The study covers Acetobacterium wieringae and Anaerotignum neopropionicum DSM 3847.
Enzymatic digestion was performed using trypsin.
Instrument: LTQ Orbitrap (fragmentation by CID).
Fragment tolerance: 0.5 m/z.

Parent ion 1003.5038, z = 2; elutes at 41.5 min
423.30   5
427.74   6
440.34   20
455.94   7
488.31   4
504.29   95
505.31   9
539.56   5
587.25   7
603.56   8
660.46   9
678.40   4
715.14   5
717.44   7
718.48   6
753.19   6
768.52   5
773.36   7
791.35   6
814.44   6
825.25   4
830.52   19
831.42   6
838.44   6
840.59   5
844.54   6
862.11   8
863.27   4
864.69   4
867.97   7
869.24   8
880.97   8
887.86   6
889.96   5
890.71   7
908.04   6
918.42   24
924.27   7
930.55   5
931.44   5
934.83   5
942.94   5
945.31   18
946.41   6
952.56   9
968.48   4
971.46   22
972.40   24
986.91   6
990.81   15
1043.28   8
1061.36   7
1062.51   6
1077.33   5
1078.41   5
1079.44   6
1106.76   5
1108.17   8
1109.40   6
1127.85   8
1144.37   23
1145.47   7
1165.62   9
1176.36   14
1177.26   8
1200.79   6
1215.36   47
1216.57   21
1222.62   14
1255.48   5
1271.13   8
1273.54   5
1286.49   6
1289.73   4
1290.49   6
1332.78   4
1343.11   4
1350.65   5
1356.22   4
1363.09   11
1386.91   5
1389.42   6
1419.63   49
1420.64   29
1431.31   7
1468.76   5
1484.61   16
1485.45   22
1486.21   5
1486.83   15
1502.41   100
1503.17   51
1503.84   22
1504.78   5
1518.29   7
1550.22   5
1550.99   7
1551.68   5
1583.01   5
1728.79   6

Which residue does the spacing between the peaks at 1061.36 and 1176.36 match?
gap=115.00; residue=aspartate (D); residue mass=115.03

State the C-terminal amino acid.
Lysine (K).

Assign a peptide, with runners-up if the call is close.
IGGPMMGFAQADLNVPM[+15.9949]LK
ID confidence: 99%

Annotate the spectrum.
m/z 504.29: y4
m/z 505.31: y4 isotope
m/z 587.25: b6
m/z 603.56: y5
m/z 717.44: y6
m/z 773.36: b8-18
m/z 791.35: b8
m/z 830.52: y7
m/z 831.42: y7 isotope
m/z 862.11: b9
m/z 863.27: b9 isotope
m/z 918.42: y17^2
m/z 945.31: y8
m/z 946.41: y8 isotope
m/z 972.40: b10-18
m/z 1061.36: b11
m/z 1062.51: b11 isotope
m/z 1144.37: y10
m/z 1145.47: y10 isotope
m/z 1176.36: b12
m/z 1177.26: b12 isotope
m/z 1215.36: y11
m/z 1419.63: y13
m/z 1420.64: y13 isotope
m/z 1484.61: b15-18
m/z 1485.45: b15-17
m/z 1502.41: b15
m/z 1728.79: b17-18

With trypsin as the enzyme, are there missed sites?
No.